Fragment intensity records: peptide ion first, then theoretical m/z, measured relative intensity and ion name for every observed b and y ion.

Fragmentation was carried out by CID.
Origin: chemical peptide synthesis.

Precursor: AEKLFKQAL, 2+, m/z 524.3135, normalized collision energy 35
201.09/8 <b2>
203.14/7 <y2>
329.18/10 <b3>
331.20/7 <y3>
359.22/3 <b6²⁺>
423.25/20 <b7²⁺>
424.27/100 <y7²⁺>
442.27/37 <b4>
459.29/58 <y4>
488.79/7 <y8²⁺>
589.33/30 <b5>
606.36/45 <y5>
717.43/15 <b6>
719.45/30 <y6>
845.49/8 <b7>
847.54/13 <y7>
916.53/2 <b8>

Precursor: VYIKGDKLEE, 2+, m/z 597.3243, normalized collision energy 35
263.14/70 <b2>
277.10/12 <y2>
345.67/2 <y6²⁺>
376.22/16 <b3>
390.19/6 <y3>
409.72/12 <y7²⁺>
459.28/6 <b8²⁺>
466.26/60 <y8²⁺>
504.32/10 <b4>
518.28/16 <y4>
523.80/82 <b9²⁺>
547.79/50 <y9²⁺>
561.34/12 <b5>
633.31/6 <y5>
676.37/14 <b6>
690.33/100 <y6>
804.46/20 <b7>
818.43/92 <y7>
917.55/28 <b8>
931.51/60 <y8>
1046.59/8 <b9>
1094.57/4 <y9>

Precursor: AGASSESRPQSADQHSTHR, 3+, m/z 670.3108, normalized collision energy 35
312.18/5 <y2>
319.16/5 <y5²⁺>
374.17/40 <b5>
383.19/29 <y6²⁺>
413.23/3 <y3>
422.20/2 <b9²⁺>
440.70/8 <y7²⁺>
476.22/8 <y8²⁺>
500.26/56 <y4>
503.21/18 <b6>
519.74/2 <y9²⁺>
529.75/10 <b11²⁺>
565.27/6 <b12²⁺>
583.77/10 <y10²⁺>
590.24/21 <b7>
622.78/27 <b13²⁺>
632.29/37 <y11²⁺>
637.32/18 <y5>
686.81/2 <b14²⁺>
710.35/29 <y12²⁺>
746.34/24 <b8>
753.86/94 <y13²⁺>
755.34/23 <b15²⁺>
765.38/8 <y6>
818.38/65 <y14²⁺>
843.40/5 <b9>
849.38/3 <b17²⁺>
861.90/100 <y15²⁺>
880.40/11 <y7>
905.41/82 <y16²⁺>
917.91/23 <b18²⁺>
940.93/21 <y17²⁺>
951.44/3 <y8>
969.44/13 <y18²⁺>
971.45/2 <b10>
1058.49/5 <b11>
1129.52/8 <b12>
1244.55/29 <b13>
1263.58/3 <y11>
1635.76/5 <y14>

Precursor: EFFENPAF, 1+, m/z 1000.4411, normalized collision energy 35
334.18/24 <y3>
424.19/7 <b3>
448.22/19 <y4>
553.23/2 <b4>
577.26/9 <y5>
667.27/100 <b5>
724.33/17 <y6>
764.33/14 <b6>
835.36/63 <b7>

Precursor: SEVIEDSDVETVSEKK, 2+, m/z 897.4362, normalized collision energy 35
275.21/8 <y2>
316.15/29 <b3>
404.25/3 <y3>
429.23/16 <b4>
460.26/1 <y8²⁺>
491.28/47 <y4>
517.77/2 <y9²⁺>
558.28/11 <b5>
561.29/4 <y10²⁺>
590.35/11 <y5>
618.80/13 <y11²⁺>
673.30/15 <b6>
683.32/21 <y12²⁺>
691.40/49 <y6>
739.86/93 <y13²⁺>
760.34/5 <b7>
789.40/86 <y14²⁺>
820.44/49 <y7>
824.38/1 <b15²⁺>
853.92/8 <y15²⁺>
875.36/29 <b8>
919.51/53 <y8>
974.43/17 <b9>
1034.54/32 <y9>
1103.47/14 <b10>
1121.57/84 <y10>
1204.52/6 <b11>
1236.60/99 <y11>
1303.59/5 <b12>
1365.64/100 <y12>
1390.62/2 <b13>
1478.72/31 <y13>
1519.66/2 <b14>
1577.79/3 <y14>
1647.76/3 <b15>

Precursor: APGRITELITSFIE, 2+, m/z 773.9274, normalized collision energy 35
261.14/13 <y2>
382.22/2 <b4>
408.21/6 <y3>
495.30/9 <b5>
570.32/10 <b11²⁺>
596.35/29 <b6>
643.86/100 <b12²⁺>
661.37/5 <y11²⁺>
700.40/69 <b13²⁺>
709.38/23 <y6>
725.39/17 <b7>
738.41/10 <y13²⁺>
822.46/5 <y7>
838.48/21 <b8>
951.50/79 <y8>
1052.55/29 <y9>
1139.64/20 <b11>
1286.71/34 <b12>
1378.76/2 <y12>
1399.79/2 <b13>

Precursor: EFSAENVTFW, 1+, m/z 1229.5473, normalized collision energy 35
435.19/2 <b4>
564.23/3 <b5>
666.32/5 <y5>
678.27/8 <b6>
777.34/31 <b7>
795.37/2 <y6>
866.40/3 <y7>
878.39/28 <b8>
953.44/2 <y8>
1025.46/100 <b9>

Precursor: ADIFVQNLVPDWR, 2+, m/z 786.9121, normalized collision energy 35
361.20/13 <y2>
546.29/2 <b5>
573.28/100 <y4>
672.35/14 <y5>
674.35/2 <b6>
899.47/4 <y7>
901.48/10 <b8>
1000.55/69 <b9>
1027.53/5 <y8>
1126.60/1 <y9>
1398.71/2 <b12>

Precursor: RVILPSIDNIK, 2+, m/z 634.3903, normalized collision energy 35
256.18/2 <b2>
260.20/7 <y2>
369.26/13 <b3>
374.24/35 <y3>
447.77/3 <b8²⁺>
482.34/85 <b4>
489.27/13 <y4>
504.80/6 <b9²⁺>
561.34/22 <b10²⁺>
579.40/4 <b5>
602.35/5 <y5>
666.43/20 <b6>
689.38/3 <y6>
779.51/32 <b7>
786.44/34 <y7>
894.54/100 <b8>
899.52/7 <y8>
1008.58/80 <b9>
1012.60/5 <y9>
1111.67/10 <y10>
1121.67/59 <b10>

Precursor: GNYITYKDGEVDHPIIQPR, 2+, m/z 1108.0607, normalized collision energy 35
335.14/1 <b3>
400.23/1 <y3>
513.31/4 <y4>
537.81/1 <y9²⁺>
549.27/2 <b5>
571.26/4 <b10²⁺>
626.40/2 <y5>
630.84/2 <y11²⁺>
688.35/4 <y12²⁺>
712.33/6 <b6>
723.45/44 <y6>
752.40/4 <y13²⁺>
795.37/4 <b14²⁺>
833.93/5 <y14²⁺>
840.43/6 <b7>
851.91/2 <b15²⁺>
860.51/100 <y7>
884.45/7 <y15²⁺>
908.45/2 <b16²⁺>
941.00/7 <y16²⁺>
955.45/26 <b8>
972.48/5 <b17²⁺>
975.54/18 <y8>
1012.47/5 <b9>
1021.00/2 <b18²⁺>
1022.53/13 <y17²⁺>
1074.61/9 <y9>
1079.55/14 <y18²⁺>
1141.52/7 <b10>
1240.58/5 <b11>
1260.67/38 <y11>
1355.61/49 <b12>
1375.70/25 <y12>
1492.67/39 <b13>
1503.79/20 <y13>
1589.72/2 <b14>
1666.85/7 <y14>
1702.81/5 <b15>
1767.90/6 <y15>
1815.89/6 <b16>
1943.95/7 <b17>

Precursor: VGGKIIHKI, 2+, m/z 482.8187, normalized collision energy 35
260.20/13 <y2>
342.21/3 <b4>
353.22/1 <b7²⁺>
376.26/3 <y6²⁺>
397.26/7 <y3>
404.77/9 <y7²⁺>
417.27/100 <b8²⁺>
433.28/19 <y8²⁺>
455.30/6 <b5>
510.34/5 <y4>
568.38/6 <b6>
623.42/6 <y5>
705.44/29 <b7>
808.54/2 <y7>
865.56/2 <y8>

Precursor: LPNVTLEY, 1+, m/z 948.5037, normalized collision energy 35
311.12/22 <y2>
325.19/4 <b3>
424.21/18 <y3>
525.26/32 <y4>
624.32/1 <y5>
638.39/51 <b6>
738.37/3 <y6>
767.43/100 <b7>
835.42/9 <y7>

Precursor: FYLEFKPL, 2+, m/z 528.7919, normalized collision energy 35
229.15/23 <y2>
311.14/50 <b2>
357.25/9 <y3>
373.73/5 <y6²⁺>
424.22/17 <b3>
455.26/3 <y7²⁺>
463.24/14 <b7²⁺>
504.32/25 <y4>
553.27/13 <b4>
633.36/34 <y5>
700.33/13 <b5>
746.44/100 <y6>
828.43/18 <b6>
909.51/3 <y7>